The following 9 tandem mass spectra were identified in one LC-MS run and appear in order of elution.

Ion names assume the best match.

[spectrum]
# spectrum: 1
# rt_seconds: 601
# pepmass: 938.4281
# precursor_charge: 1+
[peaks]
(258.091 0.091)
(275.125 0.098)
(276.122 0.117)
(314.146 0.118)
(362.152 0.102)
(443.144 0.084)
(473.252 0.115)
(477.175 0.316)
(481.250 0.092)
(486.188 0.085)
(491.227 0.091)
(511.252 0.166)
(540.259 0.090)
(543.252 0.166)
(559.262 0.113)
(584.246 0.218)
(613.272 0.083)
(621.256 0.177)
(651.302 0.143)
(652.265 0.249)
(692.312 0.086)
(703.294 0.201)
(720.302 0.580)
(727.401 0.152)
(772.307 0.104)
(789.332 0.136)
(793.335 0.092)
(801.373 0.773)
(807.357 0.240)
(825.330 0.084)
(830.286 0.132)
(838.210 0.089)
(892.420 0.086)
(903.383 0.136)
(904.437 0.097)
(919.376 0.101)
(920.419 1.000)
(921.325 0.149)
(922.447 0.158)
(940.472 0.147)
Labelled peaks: 801.373 y8 | 275.125 b2 | 362.152 b3 | 477.175 b4 | 621.256 b6 | 720.302 b7 | 807.357 b8 | 559.262 y6-H2O | 789.332 b8-H2O | 692.312 a7 | 920.419 parent-H2O
Candidate: HHSDGSVSL
Conf.: very strong, 99%
Modifications: none
Calculated mass: 937.4254 Da
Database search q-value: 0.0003

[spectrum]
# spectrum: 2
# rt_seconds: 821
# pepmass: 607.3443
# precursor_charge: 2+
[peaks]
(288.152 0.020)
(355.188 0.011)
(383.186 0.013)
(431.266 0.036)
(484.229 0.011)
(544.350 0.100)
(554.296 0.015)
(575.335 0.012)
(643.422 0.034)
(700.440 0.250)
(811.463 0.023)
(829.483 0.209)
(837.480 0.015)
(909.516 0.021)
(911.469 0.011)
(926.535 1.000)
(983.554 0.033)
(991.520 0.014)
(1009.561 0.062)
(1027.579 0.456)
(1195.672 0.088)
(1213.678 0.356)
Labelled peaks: 431.266 y3 | 544.350 y4 | 643.422 y5 | 700.440 y6 | 829.483 y7 | 926.535 y8 | 1027.579 y9 | 288.152 b3 | 811.463 y7-H2O | 909.516 y8-NH3 | 1009.561 y9-H2O | 1213.678 parent | 383.186 internal PEGV
Candidate: SVTPEGVIKQR
Conf.: very strong, 99%
Modifications: none
Calculated mass: 1212.6826 Da
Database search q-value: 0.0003

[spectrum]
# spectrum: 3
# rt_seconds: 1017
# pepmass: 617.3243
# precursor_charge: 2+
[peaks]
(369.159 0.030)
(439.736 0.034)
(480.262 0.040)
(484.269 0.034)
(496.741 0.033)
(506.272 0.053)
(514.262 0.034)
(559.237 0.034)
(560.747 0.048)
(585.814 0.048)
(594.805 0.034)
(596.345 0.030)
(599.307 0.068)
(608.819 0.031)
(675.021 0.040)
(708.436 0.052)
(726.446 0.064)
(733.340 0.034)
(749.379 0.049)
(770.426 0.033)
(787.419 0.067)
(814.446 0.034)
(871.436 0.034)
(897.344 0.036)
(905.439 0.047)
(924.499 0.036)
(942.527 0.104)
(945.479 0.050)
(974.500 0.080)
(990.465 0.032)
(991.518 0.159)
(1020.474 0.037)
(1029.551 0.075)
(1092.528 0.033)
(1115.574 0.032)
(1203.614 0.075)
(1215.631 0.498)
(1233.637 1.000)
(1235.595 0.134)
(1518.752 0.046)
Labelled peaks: 749.379 y6 | 991.518 y8 | 726.446 b6 | 942.527 b8 | 1029.551 b9 | 974.500 y8-NH3 | 708.436 b6-H2O | 506.272 b9-H2O++ | 1233.637 parent
Candidate: EINKKISESW
Conf.: very strong, 99%
Modifications: none
Calculated mass: 1232.6401 Da
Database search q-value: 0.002

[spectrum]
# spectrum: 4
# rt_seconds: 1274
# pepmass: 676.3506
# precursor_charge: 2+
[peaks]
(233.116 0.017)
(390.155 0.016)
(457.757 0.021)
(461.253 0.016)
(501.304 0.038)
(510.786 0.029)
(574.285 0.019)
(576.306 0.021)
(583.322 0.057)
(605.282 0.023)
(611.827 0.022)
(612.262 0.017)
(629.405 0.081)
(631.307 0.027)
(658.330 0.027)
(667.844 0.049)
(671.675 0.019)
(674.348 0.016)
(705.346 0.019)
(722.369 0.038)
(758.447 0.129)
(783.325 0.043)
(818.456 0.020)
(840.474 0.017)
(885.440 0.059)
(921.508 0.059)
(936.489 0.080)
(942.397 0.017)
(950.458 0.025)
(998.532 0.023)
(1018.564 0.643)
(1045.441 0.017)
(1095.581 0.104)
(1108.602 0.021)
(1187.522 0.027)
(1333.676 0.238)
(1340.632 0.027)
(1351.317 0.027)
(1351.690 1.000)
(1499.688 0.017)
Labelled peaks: 501.304 y4 | 629.405 y5 | 758.447 y6 | 921.508 y7 | 461.253 y7++ | 1018.564 y8 | 583.322 y9++ | 611.827 y10++ | 950.458 b8 | 667.844 parent-NH3++ | 1351.690 parent
Candidate: EGFPYEKVVQR
Conf.: very strong, 99%
Modifications: none
Calculated mass: 1350.6932 Da
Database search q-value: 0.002
Another precursor seems to contribute: EEPLYVNAKQY [z=2] - 722.369 y6 | 885.440 y7 | 998.532 y8 | 1095.581 y9

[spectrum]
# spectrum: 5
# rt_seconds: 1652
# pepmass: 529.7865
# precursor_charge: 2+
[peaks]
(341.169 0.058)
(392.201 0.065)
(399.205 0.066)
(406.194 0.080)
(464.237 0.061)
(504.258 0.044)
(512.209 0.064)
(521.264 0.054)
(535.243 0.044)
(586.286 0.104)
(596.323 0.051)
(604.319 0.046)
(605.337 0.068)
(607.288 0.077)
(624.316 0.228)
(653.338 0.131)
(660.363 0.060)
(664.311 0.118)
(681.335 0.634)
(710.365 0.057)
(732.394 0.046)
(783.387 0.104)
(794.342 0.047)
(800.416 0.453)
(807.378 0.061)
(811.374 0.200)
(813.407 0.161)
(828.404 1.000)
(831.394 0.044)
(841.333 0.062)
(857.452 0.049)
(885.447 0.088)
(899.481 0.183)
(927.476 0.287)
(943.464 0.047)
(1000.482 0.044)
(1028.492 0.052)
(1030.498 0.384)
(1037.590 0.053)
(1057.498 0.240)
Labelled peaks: 660.363 y6 | 399.205 b3 | 624.316 b5 | 681.335 b6 | 341.169 b6++ | 828.404 b7 | 927.476 b8 | 464.237 b8++ | 607.288 b5-NH3 | 664.311 b6-NH3 | 811.374 b7-NH3 | 406.194 b7-NH3++ | 596.323 a5 | 653.338 a6 | 800.416 a7 | 899.481 a8 | 521.264 parent-NH3++
Candidate: QRNPQGFVL
Conf.: very strong, 99%
Modifications: none
Calculated mass: 1057.5669 Da
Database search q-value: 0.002

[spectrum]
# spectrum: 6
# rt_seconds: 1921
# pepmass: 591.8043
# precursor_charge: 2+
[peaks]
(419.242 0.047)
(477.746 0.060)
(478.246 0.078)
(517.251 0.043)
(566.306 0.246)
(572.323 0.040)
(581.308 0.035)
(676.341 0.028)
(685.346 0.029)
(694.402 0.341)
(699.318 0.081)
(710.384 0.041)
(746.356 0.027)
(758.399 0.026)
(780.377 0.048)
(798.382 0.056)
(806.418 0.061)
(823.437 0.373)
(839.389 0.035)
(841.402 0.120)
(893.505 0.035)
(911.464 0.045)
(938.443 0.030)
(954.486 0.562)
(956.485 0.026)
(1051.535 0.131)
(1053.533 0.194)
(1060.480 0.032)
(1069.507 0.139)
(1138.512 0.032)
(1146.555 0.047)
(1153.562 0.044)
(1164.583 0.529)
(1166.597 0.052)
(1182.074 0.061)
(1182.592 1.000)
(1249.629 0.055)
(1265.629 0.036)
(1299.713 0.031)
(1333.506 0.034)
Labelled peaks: 419.242 y3 | 566.306 y4 | 694.402 y5 | 823.437 y6 | 954.486 y7 | 477.746 y7++ | 1053.533 y8 | 806.418 y6-NH3 | 746.356 b6-H2O | 517.251 b8-H2O++ | 1182.592 parent
Candidate: EVMEKFMRI
Conf.: very strong, 99%
Modifications: none
Calculated mass: 1181.5937 Da
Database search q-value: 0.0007

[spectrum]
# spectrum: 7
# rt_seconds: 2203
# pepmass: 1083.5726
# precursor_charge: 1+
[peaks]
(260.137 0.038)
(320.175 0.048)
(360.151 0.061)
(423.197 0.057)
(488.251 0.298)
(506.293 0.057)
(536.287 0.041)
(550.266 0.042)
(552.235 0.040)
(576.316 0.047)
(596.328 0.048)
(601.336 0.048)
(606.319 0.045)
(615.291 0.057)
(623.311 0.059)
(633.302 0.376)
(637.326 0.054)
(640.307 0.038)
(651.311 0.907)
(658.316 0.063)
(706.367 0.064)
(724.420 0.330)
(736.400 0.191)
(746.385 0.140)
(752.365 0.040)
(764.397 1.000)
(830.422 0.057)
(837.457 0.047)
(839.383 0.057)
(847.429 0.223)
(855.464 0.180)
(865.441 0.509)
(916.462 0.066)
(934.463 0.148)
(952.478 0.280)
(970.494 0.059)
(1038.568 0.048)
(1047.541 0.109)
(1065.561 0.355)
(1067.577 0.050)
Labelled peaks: 320.175 y3 | 596.328 y5 | 724.420 y6 | 855.464 y7 | 360.151 b3 | 488.251 b4 | 651.311 b5 | 764.397 b6 | 865.441 b7 | 952.478 b8 | 837.457 y7-H2O | 633.302 b5-H2O | 746.385 b6-H2O | 847.429 b7-H2O | 934.463 b8-H2O | 623.311 a5 | 736.400 a6 | 1065.561 parent-H2O | 260.137 internal MK | 423.197 internal MKY | 506.293 internal KYIT | 536.287 internal MKYI
Candidate: EVMKYITSL
Conf.: very strong, 99%
Modifications: none
Calculated mass: 1082.5682 Da
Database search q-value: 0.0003

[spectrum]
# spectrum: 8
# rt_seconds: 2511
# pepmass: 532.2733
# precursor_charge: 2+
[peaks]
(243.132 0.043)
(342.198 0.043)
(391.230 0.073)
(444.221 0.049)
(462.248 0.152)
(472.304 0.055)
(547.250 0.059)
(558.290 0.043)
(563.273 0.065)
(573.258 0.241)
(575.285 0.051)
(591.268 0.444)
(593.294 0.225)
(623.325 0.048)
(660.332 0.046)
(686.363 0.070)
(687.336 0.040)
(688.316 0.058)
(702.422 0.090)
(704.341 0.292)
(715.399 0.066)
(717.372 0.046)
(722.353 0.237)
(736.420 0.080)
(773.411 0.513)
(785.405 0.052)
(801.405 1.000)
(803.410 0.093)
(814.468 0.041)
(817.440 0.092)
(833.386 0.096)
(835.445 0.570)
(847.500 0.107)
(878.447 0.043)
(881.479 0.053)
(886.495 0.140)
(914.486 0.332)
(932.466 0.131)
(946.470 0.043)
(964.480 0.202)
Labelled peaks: 391.230 y3 | 593.294 y5 | 722.353 y6 | 835.445 y7 | 964.480 y8 | 342.198 b3 | 801.405 b7 | 932.466 b8 | 704.341 y6-H2O | 817.440 y7-H2O | 946.470 y8-H2O | 773.411 a7 | 243.132 internal EL
Candidate: VELEMAKML
Conf.: very strong, 99%
Modifications: none
Calculated mass: 1062.5453 Da
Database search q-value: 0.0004

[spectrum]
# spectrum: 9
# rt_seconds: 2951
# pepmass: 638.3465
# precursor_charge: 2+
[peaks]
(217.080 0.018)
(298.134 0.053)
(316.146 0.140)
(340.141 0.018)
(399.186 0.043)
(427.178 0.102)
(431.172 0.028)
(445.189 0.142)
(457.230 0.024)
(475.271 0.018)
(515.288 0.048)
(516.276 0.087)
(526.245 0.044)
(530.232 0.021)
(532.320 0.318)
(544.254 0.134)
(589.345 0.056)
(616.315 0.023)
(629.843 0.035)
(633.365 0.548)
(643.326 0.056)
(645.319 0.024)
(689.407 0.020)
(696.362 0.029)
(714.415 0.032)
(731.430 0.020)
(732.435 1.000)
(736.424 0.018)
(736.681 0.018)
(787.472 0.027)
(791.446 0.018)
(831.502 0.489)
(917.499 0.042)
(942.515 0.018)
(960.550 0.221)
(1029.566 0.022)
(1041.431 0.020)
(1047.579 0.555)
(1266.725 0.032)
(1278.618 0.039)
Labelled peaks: 532.320 y4 | 633.365 y5 | 732.435 y6 | 831.502 y7 | 960.550 y8 | 1047.579 y9 | 316.146 b3 | 445.189 b4 | 544.254 b5 | 643.326 b6 | 515.288 y4-NH3 | 714.415 y6-H2O | 1029.566 y9-H2O | 298.134 b3-H2O | 427.178 b4-H2O | 526.245 b5-H2O | 629.843 parent-NH3++ | 217.080 internal SE
Candidate: DISEVVTPRFL
Conf.: very strong, 99%
Modifications: none
Calculated mass: 1274.6871 Da
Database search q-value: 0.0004

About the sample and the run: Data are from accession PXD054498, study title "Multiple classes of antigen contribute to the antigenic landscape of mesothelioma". The sample analysed here came from Homo sapiens. Which protease was used? None; the peptides were measured undigested. Tandem mass spectra were obtained on Bruker Daltonics timsTOF series.